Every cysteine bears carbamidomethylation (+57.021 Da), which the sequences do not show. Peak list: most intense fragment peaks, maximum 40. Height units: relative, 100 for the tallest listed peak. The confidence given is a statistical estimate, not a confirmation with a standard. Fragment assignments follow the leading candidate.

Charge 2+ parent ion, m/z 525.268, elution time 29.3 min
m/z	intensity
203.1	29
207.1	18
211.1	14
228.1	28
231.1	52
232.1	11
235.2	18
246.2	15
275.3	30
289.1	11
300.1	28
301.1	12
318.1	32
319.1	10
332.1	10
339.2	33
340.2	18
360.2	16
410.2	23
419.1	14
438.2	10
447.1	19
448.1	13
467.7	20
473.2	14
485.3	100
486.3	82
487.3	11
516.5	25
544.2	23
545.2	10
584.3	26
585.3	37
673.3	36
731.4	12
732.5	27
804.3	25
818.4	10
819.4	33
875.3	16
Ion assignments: 673.3 (y7) | 228.1 (b3-H2O) | 804.3 (y8) | 516.5 (p-H2O 2+) | 544.2 (y6) | 875.3 (y9 or a10) | 360.2 (y4) | 246.2 (b3) | 473.2 (y5) | 289.1 (y3) | 438.2 (y9 2+) | 545.2 (y6 isotope)
Matches: {"SSAMEAIAAAK": "99%"}
PTMs: none | Monoisotopic mass: 1048.5223 Da | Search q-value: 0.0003 | Source protein: Lichenan-specific phosphotransferase enzyme IIA component (licA, P46319) | Protein positions: 21-31 | Order not shown by the fragments: A9-K11

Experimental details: Biological source: Bacillus subtilis subsp. subtilis NCIB 3610 = ATCC 6051 = DSM 10. The sample: strain: NCIB 3610; material: pellicle biofilm cells; time: 32 h. enzyme=trypsin. Fragmented using HCD. Fragment tolerance: 0.5 m/z.